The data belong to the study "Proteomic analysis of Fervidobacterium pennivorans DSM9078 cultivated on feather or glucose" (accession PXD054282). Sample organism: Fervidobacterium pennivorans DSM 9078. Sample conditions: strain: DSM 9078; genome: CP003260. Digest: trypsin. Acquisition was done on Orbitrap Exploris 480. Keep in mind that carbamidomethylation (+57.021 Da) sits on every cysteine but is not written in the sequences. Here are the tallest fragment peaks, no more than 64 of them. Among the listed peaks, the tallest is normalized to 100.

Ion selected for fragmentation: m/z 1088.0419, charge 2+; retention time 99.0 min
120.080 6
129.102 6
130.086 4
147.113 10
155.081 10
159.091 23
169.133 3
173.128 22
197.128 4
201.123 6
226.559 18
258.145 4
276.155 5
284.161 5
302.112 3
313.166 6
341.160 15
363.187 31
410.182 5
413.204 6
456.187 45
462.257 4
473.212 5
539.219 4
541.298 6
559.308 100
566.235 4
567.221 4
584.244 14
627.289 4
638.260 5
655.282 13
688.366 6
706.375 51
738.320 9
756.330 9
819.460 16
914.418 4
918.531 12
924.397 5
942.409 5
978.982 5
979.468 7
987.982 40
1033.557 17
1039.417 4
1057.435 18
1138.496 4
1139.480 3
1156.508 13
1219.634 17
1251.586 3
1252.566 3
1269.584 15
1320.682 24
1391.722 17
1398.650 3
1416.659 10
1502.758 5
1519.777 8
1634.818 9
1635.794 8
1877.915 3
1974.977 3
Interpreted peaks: 147.113 = y1 +K | 276.155 = y2 +E | 363.187 = y3 +S | 462.257 = y4 +V | 559.308 = y5 +P | 706.375 = y6 +F | 819.460 = y7 +I | 918.531 = y8 +V | 1033.557 = y9 +D | 1219.634 = y10 +W | 1320.682 = y11 +T | 1391.722 = y12 +A | 1519.777 = y13 +Q | 1634.818 = y14 +D | 1877.915 = y16 +GW | 987.982 = y17++ +P | 201.123 = b2 +TV | 129.102 = y1-H2O | 130.086 = y1-NH3 | 258.145 = y2-H2O | 541.298 = y5-H2O | 688.366 = y6-H2O | 1502.758 = y13-NH3 | 978.982 = y17-H2O++ | 979.468 = y17-NH3++ | 173.128 = a2 | 155.081 = int PG | 169.133 = int VP-CO | 197.128 = int VP | 284.161 = int PVS | 302.112 = int WD | 341.160 = int PGW | 413.204 = int PVSE | 456.187 = int PGWD | 584.244 = int PGWDQ | 655.282 = int PGWDQA | 120.080 = immonium F | 159.091 = immonium W
First choice: TVPGWDQATWDVIFPVSEK (confident)
Formula: C102H147N23O30; Monoisotopic mass: 2174.0684 Da; Matched intensity: 77%; Protein: ABC-type sugar transport system, periplasmic component (Ferpe_0452, H9UAP9); Location: 393-411; Residues whose order the peaks leave open: T1-V2, G4-W5